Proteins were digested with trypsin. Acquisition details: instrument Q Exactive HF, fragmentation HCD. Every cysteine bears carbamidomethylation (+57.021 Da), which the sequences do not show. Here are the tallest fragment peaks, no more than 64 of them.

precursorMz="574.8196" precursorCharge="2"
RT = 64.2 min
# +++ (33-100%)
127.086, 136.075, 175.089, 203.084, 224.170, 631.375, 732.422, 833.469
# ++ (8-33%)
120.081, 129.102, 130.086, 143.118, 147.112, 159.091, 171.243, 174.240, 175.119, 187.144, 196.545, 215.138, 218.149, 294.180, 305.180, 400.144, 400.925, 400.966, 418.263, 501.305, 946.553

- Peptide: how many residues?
  Number of residues: 12.

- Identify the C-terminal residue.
  Lysine (K)

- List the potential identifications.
  AMITTGGVLSAK, probability 99%

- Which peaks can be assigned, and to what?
  129.102 is y1-H2O | 130.086 is y1-NH3 | 147.112 is y1 | 175.089 is a2 | 187.144 is internal IT-CO | 203.084 is b2 | 215.138 is internal IT | 218.149 is y2 | 305.180 is y3 | 418.263 is y4 | 631.375 is y7 | 732.422 is y8 | 833.469 is y9 | 946.553 is y10